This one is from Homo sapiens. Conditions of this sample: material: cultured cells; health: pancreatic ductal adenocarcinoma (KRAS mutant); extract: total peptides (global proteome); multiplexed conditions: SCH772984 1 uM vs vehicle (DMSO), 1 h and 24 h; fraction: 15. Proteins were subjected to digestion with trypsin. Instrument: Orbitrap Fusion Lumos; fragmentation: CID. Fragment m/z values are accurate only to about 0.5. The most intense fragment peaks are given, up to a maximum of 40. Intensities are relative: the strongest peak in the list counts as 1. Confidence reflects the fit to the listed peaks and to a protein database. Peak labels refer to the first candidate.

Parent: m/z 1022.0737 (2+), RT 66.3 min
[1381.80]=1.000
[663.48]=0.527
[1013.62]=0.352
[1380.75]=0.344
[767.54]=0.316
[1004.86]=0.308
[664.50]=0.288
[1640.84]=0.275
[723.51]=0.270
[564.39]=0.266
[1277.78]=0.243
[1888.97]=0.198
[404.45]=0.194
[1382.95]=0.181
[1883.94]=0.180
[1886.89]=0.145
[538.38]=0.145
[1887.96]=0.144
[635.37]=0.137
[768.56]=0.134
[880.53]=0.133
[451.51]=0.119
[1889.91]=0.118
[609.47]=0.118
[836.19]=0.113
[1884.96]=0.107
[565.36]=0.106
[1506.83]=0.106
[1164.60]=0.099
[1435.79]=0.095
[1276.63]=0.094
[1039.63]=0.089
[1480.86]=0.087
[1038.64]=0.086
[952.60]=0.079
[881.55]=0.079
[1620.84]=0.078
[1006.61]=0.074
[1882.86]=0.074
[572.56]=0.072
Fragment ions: 451.51 (y(1)) | 538.38 (y(2)) | 609.47 (y(3)) | 767.54 (y(5)) | 880.53 (y(6)) | 1038.64 (y(8)) | 1380.75 (y(12)) | 404.45 (b(1)) | 564.39 (b(2)) | 663.48 (b(3)) | 1276.63 (b(10)) | 635.37 (a(3)) | 565.36 (b(2) M+1) | 664.50 (b(3) M+1) | 768.56 (y(5) M+1) | 881.55 (y(6) M+1)
What it could be: {"(tmtpro)-VC(cam)VPSSASALGTASK(tmtpro)": 0.99}
Molecular formula: C75[13C]14H153N19[15N]4O28S
Precursor mass error: +0.1 ppm
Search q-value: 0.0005
Protein: E3 ubiquitin-protein ligase CBL (CBL, P22681)
Residues: 507-521
Residues whose order the peaks leave open: P4-A7, S8-A9, G11-T12